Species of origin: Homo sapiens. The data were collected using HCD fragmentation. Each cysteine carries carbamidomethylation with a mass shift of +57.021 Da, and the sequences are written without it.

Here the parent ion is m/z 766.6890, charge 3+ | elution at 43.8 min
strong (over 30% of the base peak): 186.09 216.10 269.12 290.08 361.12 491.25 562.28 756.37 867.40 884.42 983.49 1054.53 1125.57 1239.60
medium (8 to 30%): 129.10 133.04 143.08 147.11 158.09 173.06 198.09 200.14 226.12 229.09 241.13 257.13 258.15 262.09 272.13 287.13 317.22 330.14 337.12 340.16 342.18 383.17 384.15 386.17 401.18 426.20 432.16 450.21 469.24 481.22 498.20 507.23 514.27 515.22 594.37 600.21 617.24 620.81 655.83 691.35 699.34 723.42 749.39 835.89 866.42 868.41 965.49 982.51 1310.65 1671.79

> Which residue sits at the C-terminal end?
K, that is, lysine.

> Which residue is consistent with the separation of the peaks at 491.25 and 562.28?
Taking the difference yields 71.03, in agreement with alanine (A), residue mass 71.04.

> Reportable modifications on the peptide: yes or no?
Yes, the peptide bears carbamylation on the N-terminus.

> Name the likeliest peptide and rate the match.
[+43.0058]-AATNNLCEAANAAVQGHASQEK
Match confidence: confident

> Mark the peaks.
y(1) 147.11
y(4) 491.25
y(5) 562.28
y(6) 699.34
y(7) 756.37
y(8) 884.42
y(9) 983.49
y(10) 1054.53
y(11) 1125.57
y(12) 1239.60
y(13) 1310.65
y(14)++ 691.35
b(2) 186.09
b(3) 287.13
b(4) 401.18
b(5) 515.22
y(1)-H2O 129.10
y(2)-H2O 258.15
y(8)-H2O 866.42
y(8)-NH3 867.40
b(3)-H2O 269.12
b(4)-H2O 383.17
b(4)-NH3 384.15
b(5)-NH3 498.20
a(2) 158.09
internal AA 143.08
internal TN-H2O 198.09
internal TN 216.10
internal NN 229.09
internal AAN 257.13
internal CE-CO 262.09
internal EAA 272.13
internal CE 290.08
internal TNN 330.14
internal NNL 342.18
internal CEA 361.12
internal EAAN 386.17
internal CEAA 432.16
Imm-C(cam) 133.04

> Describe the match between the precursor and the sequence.
Since the calculated m/z is 766.6891, the error works out to -0.1 ppm.

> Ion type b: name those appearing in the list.
b2, b3, b4 and b5.

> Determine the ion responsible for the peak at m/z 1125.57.
The peak at m/z 1125.57 belongs to y(11), i.e. the last 11 residues (AAVQGHASQEK), charge 1+.

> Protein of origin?
Talin-1 (TLN1, Q9Y490), residues 2402 to 2423.